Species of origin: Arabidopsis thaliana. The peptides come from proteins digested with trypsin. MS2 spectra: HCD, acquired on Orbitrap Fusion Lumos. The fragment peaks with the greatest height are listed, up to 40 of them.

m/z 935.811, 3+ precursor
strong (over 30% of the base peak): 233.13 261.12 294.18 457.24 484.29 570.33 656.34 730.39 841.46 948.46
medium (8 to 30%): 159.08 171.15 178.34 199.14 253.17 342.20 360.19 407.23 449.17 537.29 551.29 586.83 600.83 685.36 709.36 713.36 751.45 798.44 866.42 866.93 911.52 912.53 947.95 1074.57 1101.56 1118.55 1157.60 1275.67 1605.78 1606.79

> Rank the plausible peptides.
LRVDGDGKPYVTDNSNYIIDLYFK (99%)

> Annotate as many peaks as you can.
294.18 [y2] | 457.24 [y3] | 570.33 [y4] | 685.36 [y5] | 798.44 [y6] | 911.52 [y7] | 1275.67 [y10] | 1605.78 [y13] | 484.29 [b4] | 656.34 [b6] | 713.36 [b7] | 841.46 [b8] | 1101.56 [b10] | 551.29 [b10^2] | 600.83 [b11^2] | 866.42 [b16^2] | 947.95 [b17^2] | 1118.55 [b20^2] | 253.17 [b2-NH3] | 233.13 [internal PY-CO] | 261.12 [internal PY] | 342.20 [internal IID] | 360.19 [internal PYV] | 866.93 [b16^2 isotope] | 912.53 [y7 isotope] | 948.46 [b17^2 isotope] | 1606.79 [y13 isotope]

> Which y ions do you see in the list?
y2, y3, y4, y5, y6, y7, y10 and y13.